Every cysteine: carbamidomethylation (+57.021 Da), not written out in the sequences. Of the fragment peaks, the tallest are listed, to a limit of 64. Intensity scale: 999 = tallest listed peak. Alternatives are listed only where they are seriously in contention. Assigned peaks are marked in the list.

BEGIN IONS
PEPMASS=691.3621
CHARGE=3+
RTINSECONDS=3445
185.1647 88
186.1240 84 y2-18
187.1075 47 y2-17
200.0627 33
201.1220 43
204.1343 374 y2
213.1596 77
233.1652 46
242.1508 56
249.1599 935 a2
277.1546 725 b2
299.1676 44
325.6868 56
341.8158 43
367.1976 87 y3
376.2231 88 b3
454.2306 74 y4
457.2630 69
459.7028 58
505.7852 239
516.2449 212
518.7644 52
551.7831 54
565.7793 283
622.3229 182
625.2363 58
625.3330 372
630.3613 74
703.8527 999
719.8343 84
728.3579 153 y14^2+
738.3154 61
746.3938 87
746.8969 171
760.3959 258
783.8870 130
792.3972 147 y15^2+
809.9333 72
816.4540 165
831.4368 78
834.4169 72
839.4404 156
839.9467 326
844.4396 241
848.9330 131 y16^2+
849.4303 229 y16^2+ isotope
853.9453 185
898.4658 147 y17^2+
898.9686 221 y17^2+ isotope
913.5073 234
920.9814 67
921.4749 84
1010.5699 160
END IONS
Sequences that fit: {"YLVLQGVAPGQLELVSYGK plus a calcium ion in place of two protons (+37.947 Da), site not determined": 0.40, "something else": 0.60}
Precursor neutral mass: 2071.064 Da

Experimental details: Proteins were digested with trypsin. Instrument: Q Exactive, HCD.